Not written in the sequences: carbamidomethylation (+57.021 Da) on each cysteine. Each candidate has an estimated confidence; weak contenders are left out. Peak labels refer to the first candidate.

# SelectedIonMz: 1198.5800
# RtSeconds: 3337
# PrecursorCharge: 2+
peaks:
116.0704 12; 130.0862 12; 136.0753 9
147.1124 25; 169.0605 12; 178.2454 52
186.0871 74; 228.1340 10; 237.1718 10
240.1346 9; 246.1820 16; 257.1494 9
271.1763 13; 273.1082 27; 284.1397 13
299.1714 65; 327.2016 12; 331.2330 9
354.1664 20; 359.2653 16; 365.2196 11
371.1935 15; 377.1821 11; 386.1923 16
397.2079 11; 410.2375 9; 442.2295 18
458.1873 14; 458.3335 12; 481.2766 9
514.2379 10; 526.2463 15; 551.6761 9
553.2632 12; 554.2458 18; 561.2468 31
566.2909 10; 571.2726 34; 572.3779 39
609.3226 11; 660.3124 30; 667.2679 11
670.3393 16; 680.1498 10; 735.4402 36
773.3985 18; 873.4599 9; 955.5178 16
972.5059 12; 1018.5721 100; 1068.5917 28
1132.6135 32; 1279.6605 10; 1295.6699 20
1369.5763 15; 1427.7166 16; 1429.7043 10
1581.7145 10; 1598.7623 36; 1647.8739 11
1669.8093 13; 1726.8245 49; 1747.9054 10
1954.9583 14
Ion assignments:
y1-NH3: 130.0862
immonium Y: 136.0753
y1: 147.1124
b2-NH3: 169.0605
b2: 186.0871
internal-NI: 228.1340
y2: 246.1820
internal-IE[Methyl]: 257.1494
a3: 271.1763
internal-E[Methyl]E: 273.1082
internal-PW: 284.1397
b3: 299.1714
internal-NVL: 327.2016
y3: 359.2653
internal-NIE[Methyl]: 371.1935
internal-YNV: 377.1821
internal-IE[Methyl]E: 386.1923
b4: 442.2295
y4: 458.3335
b5-H2O: 553.2632
b5-NH3: 554.2458
internal-YNPW: 561.2468
b5: 571.2726
y5: 572.3779
internal-PWYNV: 660.3124
b6: 670.3393
y6: 735.4402
internal-PWYNVL: 773.3985
y8: 1018.5721
y9: 1132.6135
y10: 1295.6699
y13: 1598.7623
y14: 1669.8093
y15: 1726.8245
Suggested sequence: ANIE[Methyl]EVGAGDMYNPWYNVLVK (confidence 90%)
Mods: methylation on E4; Error: -2.7 ppm; Bonds covered: 16 of 20; Neutral mass: 2395.145 Da; Order not fixed by the main ion series: A1-N2, G9-M11, P14-W15

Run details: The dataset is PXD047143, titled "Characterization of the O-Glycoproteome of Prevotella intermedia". Origin (species): Prevotella intermedia ATCC 25611 = DSM 20706. Recorded for this sample: strain: ATCC 25611. Proteins were digested with trypsin. Instrument used: Orbitrap Fusion Lumos.